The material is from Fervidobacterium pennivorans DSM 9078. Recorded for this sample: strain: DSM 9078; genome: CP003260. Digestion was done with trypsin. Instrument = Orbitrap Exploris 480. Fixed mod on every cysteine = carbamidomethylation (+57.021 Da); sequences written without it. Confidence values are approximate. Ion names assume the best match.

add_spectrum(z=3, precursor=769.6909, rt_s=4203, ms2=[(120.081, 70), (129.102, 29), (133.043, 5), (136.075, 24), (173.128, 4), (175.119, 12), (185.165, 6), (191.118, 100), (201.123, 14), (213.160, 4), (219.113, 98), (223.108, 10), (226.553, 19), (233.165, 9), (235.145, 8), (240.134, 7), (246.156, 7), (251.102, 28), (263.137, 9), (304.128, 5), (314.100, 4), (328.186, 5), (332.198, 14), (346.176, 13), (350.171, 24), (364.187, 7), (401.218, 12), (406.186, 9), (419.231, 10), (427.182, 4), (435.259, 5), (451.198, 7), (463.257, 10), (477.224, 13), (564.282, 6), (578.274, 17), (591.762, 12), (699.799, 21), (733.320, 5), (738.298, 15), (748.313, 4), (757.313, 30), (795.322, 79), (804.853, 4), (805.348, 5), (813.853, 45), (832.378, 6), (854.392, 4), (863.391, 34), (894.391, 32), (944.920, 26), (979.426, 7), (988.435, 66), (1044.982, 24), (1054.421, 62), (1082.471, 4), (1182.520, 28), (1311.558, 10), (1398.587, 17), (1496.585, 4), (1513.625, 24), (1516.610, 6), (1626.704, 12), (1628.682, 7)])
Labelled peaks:
ion	m/z
y1	175.119
y2	246.156
y3	406.186
y4	477.224
y5	578.274
y6	738.298
y7	795.322
y8	894.391
y9	1054.421
y10	1182.520
y10²⁺	591.762
y11	1311.558
y12	1398.587
y12²⁺	699.799
y13	1513.625
y13²⁺	757.313
y14	1626.704
y14²⁺	813.853
y15²⁺	863.391
y16²⁺	944.920
y17²⁺	988.435
y18²⁺	1044.982
b2	219.113
b3	332.198
b4	419.231
y13-NH3	1496.585
y13-H2O²⁺	748.313
y14-H2O²⁺	804.853
y14-NH3²⁺	805.348
y17-H2O²⁺	979.426
b4-H2O	401.218
b5-H2O	564.282
a2	191.118
int IS-CO	173.128
int VI-CO	185.165
int IS	201.123
int VI	213.160
int SY-CO	223.108
int YV-CO	235.145
int SY	251.102
int YV	263.137
int VID	328.186
int ISY-H2O	346.176
int SYV	350.171
int ISY	364.187
int ISYV	463.257
F immonium	120.081
C(cam) immonium	133.043
Y immonium	136.075
Interpretation: AFISYVIDSEKCVGCTACAR [almost certain]
Modified residues: only the fixed ones
Chemical formula: C97H155N27O32S3
Error: +0.7 ppm
Observed mass: 2306.051 Da
Order taken from the database: A1-F2